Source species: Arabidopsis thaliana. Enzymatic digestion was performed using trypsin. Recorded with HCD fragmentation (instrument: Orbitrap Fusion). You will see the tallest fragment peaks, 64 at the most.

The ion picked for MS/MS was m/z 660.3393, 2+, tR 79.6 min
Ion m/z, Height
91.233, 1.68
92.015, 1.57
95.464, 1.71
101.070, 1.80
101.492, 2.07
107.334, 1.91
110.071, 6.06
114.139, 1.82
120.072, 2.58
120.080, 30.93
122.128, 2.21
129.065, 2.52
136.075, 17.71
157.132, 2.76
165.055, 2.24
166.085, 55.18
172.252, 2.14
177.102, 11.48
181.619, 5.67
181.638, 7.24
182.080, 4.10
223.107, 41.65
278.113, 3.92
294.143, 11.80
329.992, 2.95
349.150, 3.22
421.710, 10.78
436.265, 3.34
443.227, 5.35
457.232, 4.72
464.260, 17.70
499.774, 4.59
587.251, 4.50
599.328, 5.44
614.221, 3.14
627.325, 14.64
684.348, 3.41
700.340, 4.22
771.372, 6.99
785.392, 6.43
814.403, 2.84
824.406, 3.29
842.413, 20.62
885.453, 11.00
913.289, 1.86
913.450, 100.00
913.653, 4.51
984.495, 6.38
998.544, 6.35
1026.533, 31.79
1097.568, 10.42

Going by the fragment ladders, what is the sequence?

The precursor ion at m/z 660.3393 carries charge 2+, so its neutral mass is 1318.664 Da.

Series: y; read from: C-terminus; start: water plus a proton (19.018):
y1 166.085: +147.067 = F
y2 223.107: +57.022 = G
y3 294.143: +71.036 = A
Last y -> MH+ (whole peptide): 1025.53 = an unresolved gap

b series read N-terminus first; origin at a proton (1.007):
b 464.260: +463.253 = an unresolved gap
b 627.325: +163.065 = Y
b 684.348: +57.023 = G
b 785.392: +101.044 = T
b 842.413: +57.021 = G
b 913.450: +71.037 = A
b 1026.533: +113.083 = L/I
b 1097.568: +71.035 = A
Whole peptide (MH+, less water) minus the last b ion: 204.09 = possibly F + G

So far the sequence reads <gap 463.253>YGTGALAGF, with masses in place of the unread parts. Any L could be I.

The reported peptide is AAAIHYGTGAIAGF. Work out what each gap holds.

- AAAIH: calculated 463.254, observed 463.253
The peptide's calculated mass is 1318.667 Da.

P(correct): 0.99
Ions assigned: 101.070 [internal GA-CO] | 110.071 [imm. H] | 120.080 [imm. F] | 129.065 [internal GA] | 136.075 [imm. Y] | 166.085 [y1+] | 223.107 [y2+] | 294.143 [y3+] | 421.710 [b9++] | 436.265 [a5+] | 457.232 [b10++] | 464.260 [b5+] | 599.328 [a6+] | 627.325 [b6+] | 684.348 [b7+] | 785.392 [b8+] | 824.406 [b9-H2O+] | 842.413 [b9+] | 885.453 [a10+] | 913.450 [b10+] | 998.544 [a11+] | 1026.533 [b11+] | 1097.568 [b12+]